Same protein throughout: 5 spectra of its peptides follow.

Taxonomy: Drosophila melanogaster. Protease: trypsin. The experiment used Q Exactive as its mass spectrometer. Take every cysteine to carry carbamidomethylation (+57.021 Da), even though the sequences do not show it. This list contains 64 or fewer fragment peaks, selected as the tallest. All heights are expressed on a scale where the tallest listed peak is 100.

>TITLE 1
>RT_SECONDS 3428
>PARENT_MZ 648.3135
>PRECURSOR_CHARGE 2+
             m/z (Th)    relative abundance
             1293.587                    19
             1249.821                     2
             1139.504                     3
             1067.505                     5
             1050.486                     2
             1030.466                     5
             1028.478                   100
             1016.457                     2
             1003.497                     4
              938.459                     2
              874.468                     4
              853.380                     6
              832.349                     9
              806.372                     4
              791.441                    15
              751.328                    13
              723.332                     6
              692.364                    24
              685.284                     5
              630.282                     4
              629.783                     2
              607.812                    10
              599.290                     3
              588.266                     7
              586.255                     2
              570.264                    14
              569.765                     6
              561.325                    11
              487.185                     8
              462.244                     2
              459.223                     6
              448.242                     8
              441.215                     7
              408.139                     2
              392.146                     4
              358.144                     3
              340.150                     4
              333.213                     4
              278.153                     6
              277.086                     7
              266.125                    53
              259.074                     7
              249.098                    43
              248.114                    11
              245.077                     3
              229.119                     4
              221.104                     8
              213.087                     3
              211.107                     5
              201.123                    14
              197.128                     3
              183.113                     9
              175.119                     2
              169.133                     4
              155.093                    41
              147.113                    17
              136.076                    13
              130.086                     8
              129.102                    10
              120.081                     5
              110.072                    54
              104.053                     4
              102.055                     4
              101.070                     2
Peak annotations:
147.113	y_1 +K
333.213	y_3 +SV
448.242	y_4 +D
561.325	y_5 +L
692.364	y_6 +M
791.441	y_7 +V
938.459	y_8 +M[Oxidation]
1067.505	y_9 +E
229.119	b_2 +EV
129.102	y_1-H2O
130.086	y_1-NH3
874.468	y_8-CH4SO
1050.486	y_9-NH3
211.107	b_2-H2O
340.150	b_3-H2O
487.185	b_4-H2O
586.255	b_5-H2O
102.055	a_1
201.123	a_2
104.053	immonium M
First choice: EVEM[Oxidation]VMLDSVK [near certain, 99%]
Further peaks fit a co-eluting peptide: HQPVFDEYMK, charge 2, m/z 647.30; its peaks: b_2 266.125, y_2 278.153, y_3 441.215, b_4 462.244, y_5 685.284, y_6 832.349, b_7 853.380, y_8 1028.478

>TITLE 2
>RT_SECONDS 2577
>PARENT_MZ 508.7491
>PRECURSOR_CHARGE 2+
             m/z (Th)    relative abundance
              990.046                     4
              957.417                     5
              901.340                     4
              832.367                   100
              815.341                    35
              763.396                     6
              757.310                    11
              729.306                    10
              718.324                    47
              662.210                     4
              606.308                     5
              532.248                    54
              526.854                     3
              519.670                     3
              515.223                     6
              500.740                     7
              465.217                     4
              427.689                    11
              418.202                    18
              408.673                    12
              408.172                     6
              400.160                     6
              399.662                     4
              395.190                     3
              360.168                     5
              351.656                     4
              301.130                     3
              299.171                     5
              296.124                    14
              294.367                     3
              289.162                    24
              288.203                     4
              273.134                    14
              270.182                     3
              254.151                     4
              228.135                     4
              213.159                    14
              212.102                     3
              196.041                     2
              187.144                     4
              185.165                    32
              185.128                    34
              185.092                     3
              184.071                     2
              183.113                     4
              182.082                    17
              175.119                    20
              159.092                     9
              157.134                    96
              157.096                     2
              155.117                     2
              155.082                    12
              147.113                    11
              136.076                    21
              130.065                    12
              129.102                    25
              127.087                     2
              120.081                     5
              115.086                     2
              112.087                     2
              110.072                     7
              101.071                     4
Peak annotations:
175.119	y_1 +R
289.162	y_2 +N
418.202	y_3 +E
532.248	y_4 +N
718.324	y_5 +W
832.367	y_6 +N
185.128	b_2 +AL
299.171	b_3 +N
515.223	y_4-NH3
815.341	y_6-NH3
408.172	y_6-NH3^2+
157.134	a_2
228.135	int(LN)
273.134	int(NW-CO)
301.130	int(NW)
112.087	immonium R-NH3
159.092	immonium W
First choice: ALNWNENR [near certain, 99%]

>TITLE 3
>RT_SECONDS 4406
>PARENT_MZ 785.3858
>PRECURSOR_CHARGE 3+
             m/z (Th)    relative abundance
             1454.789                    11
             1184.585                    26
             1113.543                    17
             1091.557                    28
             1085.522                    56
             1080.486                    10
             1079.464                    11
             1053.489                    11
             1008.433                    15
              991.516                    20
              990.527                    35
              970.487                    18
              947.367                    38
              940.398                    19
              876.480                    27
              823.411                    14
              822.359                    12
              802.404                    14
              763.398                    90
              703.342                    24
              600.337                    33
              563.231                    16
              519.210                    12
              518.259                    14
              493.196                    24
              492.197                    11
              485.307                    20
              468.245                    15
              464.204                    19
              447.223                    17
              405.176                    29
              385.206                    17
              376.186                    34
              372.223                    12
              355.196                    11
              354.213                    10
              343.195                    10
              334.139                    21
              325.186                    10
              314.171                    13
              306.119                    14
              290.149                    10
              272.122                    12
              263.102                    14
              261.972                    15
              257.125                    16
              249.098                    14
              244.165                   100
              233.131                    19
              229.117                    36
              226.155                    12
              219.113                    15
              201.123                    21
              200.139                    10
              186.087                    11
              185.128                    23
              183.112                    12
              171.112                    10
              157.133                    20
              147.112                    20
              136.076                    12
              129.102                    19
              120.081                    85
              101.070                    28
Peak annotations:
147.112	y_1 +K
244.165	y_2 +P
372.223	y_3 +Q
485.307	y_4 +L
600.337	y_5 +D
763.398	y_6 +Y
876.480	y_7 +L
990.527	y_8 +N
229.117	b_2 +LD
376.186	b_3 +F
447.223	b_4 +A
518.259	b_5 +A
703.342	b_7 +GQ
802.404	b_8 +V
129.102	y_1-H2O
226.155	y_2-H2O
354.213	y_3-H2O
355.196	y_3-NH3
201.123	a_2
186.087	int(GQ)
219.113	int(FA)
257.125	int(AGQ)
263.102	int(DF)
290.149	int(FAA)
334.139	int(DFA)
405.176	int(DFAA)
101.070	immonium Q
120.081	immonium F
136.076	immonium Y
First choice: LDFAAGQVGEM[Oxidation]QTNLYDLQPK [near certain, 99%]

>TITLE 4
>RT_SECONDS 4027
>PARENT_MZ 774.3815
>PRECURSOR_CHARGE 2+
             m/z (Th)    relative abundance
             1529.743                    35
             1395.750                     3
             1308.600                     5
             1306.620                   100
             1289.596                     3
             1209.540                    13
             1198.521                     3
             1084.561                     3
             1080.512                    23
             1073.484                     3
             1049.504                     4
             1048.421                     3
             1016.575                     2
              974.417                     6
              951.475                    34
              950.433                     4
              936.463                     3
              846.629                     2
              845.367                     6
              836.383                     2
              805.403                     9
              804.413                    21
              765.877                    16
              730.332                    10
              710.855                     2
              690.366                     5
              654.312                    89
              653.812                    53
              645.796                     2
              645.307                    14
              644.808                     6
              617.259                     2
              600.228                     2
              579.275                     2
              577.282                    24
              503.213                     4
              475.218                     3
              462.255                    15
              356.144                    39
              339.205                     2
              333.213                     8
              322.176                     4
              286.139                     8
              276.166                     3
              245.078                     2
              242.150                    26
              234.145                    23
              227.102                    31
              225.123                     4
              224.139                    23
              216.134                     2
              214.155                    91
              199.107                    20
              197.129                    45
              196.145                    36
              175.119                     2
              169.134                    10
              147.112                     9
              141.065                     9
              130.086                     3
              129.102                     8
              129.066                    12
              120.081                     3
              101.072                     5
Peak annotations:
147.112	y_1 +K
234.145	y_2 +S
333.213	y_3 +V
462.255	y_4 +E
577.282	y_5 +D
690.366	y_6 +I
804.413	y_7 +N
951.475	y_8 +F
1080.512	y_9 +E
1306.620	y_11 +PE
653.812	y_11^2+
242.150	b_2 +QL
339.205	b_3 +P
129.102	y_1-H2O
130.086	y_1-NH3
216.134	y_2-H2O
1289.596	y_11-NH3
644.808	y_11-H2O^2+
224.139	b_2-H2O
225.123	b_2-NH3
322.176	b_3-NH3
579.275	b_5-H2O
1198.521	b_10-NH3
101.072	a_1
214.155	a_2
199.107	int(PE-CO)
227.102	int(PE)
245.078	int(DE)
356.144	int(PEE)
503.213	int(PEEF)
617.259	int(PEEFN)
120.081	immonium F
First choice: QLPEEFNIDEVSK [near certain, 99%]

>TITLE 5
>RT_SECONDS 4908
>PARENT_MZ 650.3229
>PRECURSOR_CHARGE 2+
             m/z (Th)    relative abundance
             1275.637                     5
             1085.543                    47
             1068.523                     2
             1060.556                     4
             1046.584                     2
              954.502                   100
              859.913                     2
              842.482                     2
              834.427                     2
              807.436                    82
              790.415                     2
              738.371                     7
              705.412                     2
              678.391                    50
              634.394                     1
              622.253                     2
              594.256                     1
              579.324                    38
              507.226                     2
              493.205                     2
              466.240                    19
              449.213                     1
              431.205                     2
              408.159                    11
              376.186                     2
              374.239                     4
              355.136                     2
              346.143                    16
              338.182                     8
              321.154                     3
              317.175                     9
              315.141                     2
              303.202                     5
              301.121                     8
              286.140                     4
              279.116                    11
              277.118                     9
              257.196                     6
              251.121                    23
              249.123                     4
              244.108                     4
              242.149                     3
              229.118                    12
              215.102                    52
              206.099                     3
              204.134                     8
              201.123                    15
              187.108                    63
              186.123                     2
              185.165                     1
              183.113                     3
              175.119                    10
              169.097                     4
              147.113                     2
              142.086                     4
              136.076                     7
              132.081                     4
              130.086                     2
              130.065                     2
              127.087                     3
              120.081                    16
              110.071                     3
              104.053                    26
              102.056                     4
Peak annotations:
175.119	y_1 +R
338.182	y_2 +Y
466.240	y_3 +Q
579.324	y_4 +L
678.391	y_5 +V
807.436	y_6 +E
954.502	y_7 +F
1085.543	y_8 +M
215.102	b_2 +DV
346.143	b_3 +M
622.253	b_5 +FE
321.154	y_2-NH3
449.213	y_3-NH3
790.415	y_6-NH3
1068.523	y_8-NH3
187.108	a_2
594.256	a_5
242.149	int(LQ)
249.123	int(FE-CO)
251.121	int(MF-CO)
277.118	int(FE)
279.116	int(MF)
376.186	int(FEV)
408.159	int(MFE)
507.226	int(VMFE)
102.056	immonium E
104.053	immonium M
120.081	immonium F
136.076	immonium Y
First choice: DVMFEVLQYR [near certain, 99%]
Further peaks fit a co-eluting peptide: VEGWAESQSMHAFLAVGK, charge 3, m/z 649.65; its peaks: y_1 147.113, y_2 204.134, b_2 229.118, b_3 286.140, y_3 303.202, y_4 374.239, y_6 634.394, y_8 842.482, y_10 1060.556

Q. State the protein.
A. Dynein, axonemal, heavy chain 3, isoform D (Dnah3, Q9VZ77).